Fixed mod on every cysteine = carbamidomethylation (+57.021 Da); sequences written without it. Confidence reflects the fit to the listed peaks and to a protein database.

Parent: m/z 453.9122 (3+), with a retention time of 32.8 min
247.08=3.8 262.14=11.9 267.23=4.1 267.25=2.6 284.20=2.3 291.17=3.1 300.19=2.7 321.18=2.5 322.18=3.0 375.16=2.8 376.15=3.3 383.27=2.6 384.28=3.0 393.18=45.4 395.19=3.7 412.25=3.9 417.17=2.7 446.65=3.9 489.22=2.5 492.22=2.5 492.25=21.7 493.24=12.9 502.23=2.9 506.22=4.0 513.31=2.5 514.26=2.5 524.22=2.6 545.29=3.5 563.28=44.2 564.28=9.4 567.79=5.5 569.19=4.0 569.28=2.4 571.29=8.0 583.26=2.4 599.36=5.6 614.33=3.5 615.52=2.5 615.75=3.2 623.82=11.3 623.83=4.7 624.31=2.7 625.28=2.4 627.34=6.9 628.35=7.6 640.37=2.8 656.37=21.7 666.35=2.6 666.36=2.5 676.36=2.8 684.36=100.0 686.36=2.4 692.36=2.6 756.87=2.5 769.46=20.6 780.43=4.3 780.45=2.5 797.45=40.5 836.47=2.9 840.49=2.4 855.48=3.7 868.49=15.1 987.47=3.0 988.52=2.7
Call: LIRDEGLAVMDK
ID confidence: secure, 99%
Other contenders: none close
Mods: none; Elemental formula: C58H102N16O19S; Share of listed intensity explained: 69%; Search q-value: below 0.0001; From protein: Aspartyl/asparaginyl beta-hydroxylase (ASPH, Q12797); Residues: 596-607; Measured neutral mass: 1358.715 Da
Fragment matches:
| m/z | ion |
|---|---|
| 262.14 | y2 |
| 375.16 | y3-H2O |
| 376.15 | y3-NH3 |
| 383.27 | b3 |
| 393.18 | y3 |
| 417.17 | int. AVMD |
| 492.25 | y4 |
| 514.26 | int. IRDE |
| 563.28 | y5 |
| 623.82 | y11^2 |
| 627.34 | b5 |
| 656.37 | a6 |
| 666.36 | b6-H2O |
| 676.36 | y6 |
| 684.36 | b6 |
| 769.46 | a7 |
| 780.43 | b7-NH3 |
| 797.45 | b7 |
| 868.49 | b8 |

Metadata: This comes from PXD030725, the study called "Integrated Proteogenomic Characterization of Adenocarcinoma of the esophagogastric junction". The sample was prepared from Homo sapiens. Recorded for this sample: material: esophagogastric junction tissue. Cleavage enzyme: trypsin. Data acquired on autoflex.